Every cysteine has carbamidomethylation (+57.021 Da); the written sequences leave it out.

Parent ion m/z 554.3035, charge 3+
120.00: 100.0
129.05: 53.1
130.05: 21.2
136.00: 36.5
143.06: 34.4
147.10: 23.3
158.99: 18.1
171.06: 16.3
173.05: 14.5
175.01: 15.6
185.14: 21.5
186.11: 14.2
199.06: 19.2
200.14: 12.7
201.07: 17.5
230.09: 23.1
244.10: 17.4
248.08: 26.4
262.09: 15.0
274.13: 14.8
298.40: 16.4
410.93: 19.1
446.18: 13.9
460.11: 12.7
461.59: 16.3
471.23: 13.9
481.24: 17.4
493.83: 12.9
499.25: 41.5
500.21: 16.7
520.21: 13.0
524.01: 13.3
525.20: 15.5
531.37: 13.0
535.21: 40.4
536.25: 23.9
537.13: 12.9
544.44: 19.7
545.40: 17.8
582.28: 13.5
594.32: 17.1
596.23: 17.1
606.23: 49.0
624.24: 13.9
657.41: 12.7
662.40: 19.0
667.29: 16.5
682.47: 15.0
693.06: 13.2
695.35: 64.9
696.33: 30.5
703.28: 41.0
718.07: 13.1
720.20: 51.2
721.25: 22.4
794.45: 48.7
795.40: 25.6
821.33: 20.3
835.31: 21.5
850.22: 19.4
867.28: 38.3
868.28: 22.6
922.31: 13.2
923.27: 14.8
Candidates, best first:
* GITKVPVVFNAGDDTK | 0.99
Modifications: none | Elemental formula: C74H121N19O24 | Calculated mass: 1659.8832 Da | Precursor mass error: +3.3 ppm | Share of listed intensity explained: 53% | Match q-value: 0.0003 | Protein match: Calx-beta domain-containing protein (A0A913YH66) | Location: 269-284 | Organism: Exaiptasia diaphana
Fragment annotation:
  120.00 immonium F
  129.05 y1-18
  143.06 a2
  147.10 y1
  171.06 b2
  230.09 y2-18
  244.10 a3
  248.08 y2
  460.11 y4-18
  471.23 b9(2+) or a5
  481.24 b5-18
  499.25 b5
  500.21 b5 13C
  535.21 y5
  582.28 y11(2+)
  596.23 b6
  606.23 y6
  695.35 b7 or y13(2+)
  720.20 y7
  721.25 y7 13C
  794.45 b8
  795.40 b8 13C
  867.28 y8
  868.28 y8 13C

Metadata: The sample material stems from Exaiptasia diaphana. Sample details: material: host tissue fraction (symbionts removed). For digestion, trypsin was used. Which instrument and fragmentation? Orbitrap Fusion Lumos and HCD. The fragment scans are low resolution (about ±0.5 m/z).